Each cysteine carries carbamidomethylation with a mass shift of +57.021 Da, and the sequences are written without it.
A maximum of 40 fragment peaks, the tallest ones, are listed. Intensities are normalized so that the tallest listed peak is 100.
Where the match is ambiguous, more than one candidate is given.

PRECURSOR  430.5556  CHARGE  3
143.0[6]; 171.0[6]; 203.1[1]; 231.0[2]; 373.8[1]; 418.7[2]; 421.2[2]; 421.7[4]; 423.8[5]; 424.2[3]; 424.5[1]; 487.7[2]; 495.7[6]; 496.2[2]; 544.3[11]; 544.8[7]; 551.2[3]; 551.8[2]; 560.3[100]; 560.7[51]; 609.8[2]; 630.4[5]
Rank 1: AVEMREEAQVK - good, 90%
Modifications: none | Elemental formula: C53H92N16O19S | Mass error: +0.3 ppm | Matched intensity: 55% | Bonds covered: 3 of 10 | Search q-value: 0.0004 | Protein: ATP synthase subunit b (atpF, A0A1E7YIZ8) | Position in protein: 86-96 | Protein's organism: Acidithiobacillus caldus | Stretches of unproven order: M4-K11
Fragment assignments:
m/z 143.0: a2
m/z 171.0: b2
m/z 495.7: y8++
m/z 551.2: y9-H2O++
m/z 560.3: y9++
m/z 609.8: y10++

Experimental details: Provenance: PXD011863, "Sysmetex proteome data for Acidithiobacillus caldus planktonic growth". The sample analysed here came from Acidithiobacillus caldus. The sample: material: planktonic cells. The proteins underwent trypsin digestion. Measured on LTQ Orbitrap Elite. Fragment m/z values are accurate only to about 0.5.